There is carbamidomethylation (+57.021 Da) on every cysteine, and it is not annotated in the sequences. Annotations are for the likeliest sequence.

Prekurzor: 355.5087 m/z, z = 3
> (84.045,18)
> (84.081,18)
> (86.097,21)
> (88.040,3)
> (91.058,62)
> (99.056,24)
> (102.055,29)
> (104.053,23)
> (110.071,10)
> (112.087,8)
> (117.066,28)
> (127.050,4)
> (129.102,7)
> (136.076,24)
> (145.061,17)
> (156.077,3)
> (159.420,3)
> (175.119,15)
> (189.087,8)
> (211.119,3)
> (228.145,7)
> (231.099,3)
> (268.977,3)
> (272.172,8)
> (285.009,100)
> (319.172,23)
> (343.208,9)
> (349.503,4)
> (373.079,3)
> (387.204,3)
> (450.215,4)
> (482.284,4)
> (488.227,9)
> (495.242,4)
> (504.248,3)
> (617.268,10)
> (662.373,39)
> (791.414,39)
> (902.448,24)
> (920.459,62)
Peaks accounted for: 175.119 [y1]; 272.172 [y2]; 343.208 [y3]; 662.373 [y5]; 791.414 [y6]; 920.459 [y7]; 504.248 [y8++]; 145.061 [b2]; 482.284 [y4-NH3]; 387.204 [y6-H2O++]; 902.448 [y7-H2O]; 495.242 [y8-H2O++]; 127.050 [b2-H2O]; 117.066 [a2]; 349.503 [parent-H2O+++]; 228.145 [int. RA]; 84.045 [imm(E-H2O)]; 102.055 [imm(E)]; 112.087 [imm(R-NH3)]; 136.076 [imm(Y)]
Top candidate: GSEEYRAPR
Assignment confidence: near certain
PTMs: none
Protein match: Secretogranin-1 (CHGB, P05060)
Residues: 366-374

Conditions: The sample derives from Homo sapiens. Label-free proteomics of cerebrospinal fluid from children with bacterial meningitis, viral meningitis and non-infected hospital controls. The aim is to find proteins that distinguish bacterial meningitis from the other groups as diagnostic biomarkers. Recorded for this sample: material: cerebrospinal fluid. Digestion was done with trypsin. MS used: Q Exactive. Fragments with a clear isotope pattern were recalculated as singly charged ions.